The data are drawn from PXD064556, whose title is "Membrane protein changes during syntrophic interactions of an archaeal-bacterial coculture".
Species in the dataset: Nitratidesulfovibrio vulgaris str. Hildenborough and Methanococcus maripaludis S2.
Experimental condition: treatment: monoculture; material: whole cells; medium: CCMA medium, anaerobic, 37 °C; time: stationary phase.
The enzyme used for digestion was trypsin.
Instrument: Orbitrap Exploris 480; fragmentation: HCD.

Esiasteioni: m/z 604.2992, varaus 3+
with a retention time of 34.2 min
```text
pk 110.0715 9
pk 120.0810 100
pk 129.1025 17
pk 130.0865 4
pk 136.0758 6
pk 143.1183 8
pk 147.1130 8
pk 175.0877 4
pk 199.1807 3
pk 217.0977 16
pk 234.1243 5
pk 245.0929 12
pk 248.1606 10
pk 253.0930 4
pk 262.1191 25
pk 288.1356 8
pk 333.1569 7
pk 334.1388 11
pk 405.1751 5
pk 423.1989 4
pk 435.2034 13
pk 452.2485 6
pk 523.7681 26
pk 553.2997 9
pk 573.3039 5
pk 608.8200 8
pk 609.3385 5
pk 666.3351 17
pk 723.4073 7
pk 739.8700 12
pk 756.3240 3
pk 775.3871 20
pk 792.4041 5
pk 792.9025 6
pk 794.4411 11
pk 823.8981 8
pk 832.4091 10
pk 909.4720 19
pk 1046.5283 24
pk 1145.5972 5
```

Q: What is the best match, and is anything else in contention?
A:
1) FNAFDAVHDAGITGFTK - high

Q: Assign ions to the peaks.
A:
m/z 147.1130: y1
m/z 248.1606: y2
m/z 452.2485: y4
m/z 553.2997: y5
m/z 723.4073: y7
m/z 794.4411: y8
m/z 909.4720: y9
m/z 1046.5283: y10
m/z 523.7681: y10^2+
m/z 1145.5972: y11
m/z 573.3039: y11^2+
m/z 608.8200: y12^2+
m/z 666.3351: y13^2+
m/z 739.8700: y14^2+
m/z 775.3871: y15^2+
m/z 832.4091: y16^2+
m/z 262.1191: b2
m/z 333.1569: b3
m/z 129.1025: y1-H2O
m/z 130.0865: y1-NH3
m/z 245.0929: b2-NH3
m/z 234.1243: a2
m/z 253.0930: internal-HD
m/z 334.1388: internal-AFD
m/z 405.1751: internal-AFDA
m/z 423.1989: internal-DAVH
m/z 110.0715: H immonium
m/z 120.0810: F immonium

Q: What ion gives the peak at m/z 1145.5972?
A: The peak at m/z 1145.5972 is assigned to y11, which represents the last 11 residues (VHDAGITGFTK), charge 1+.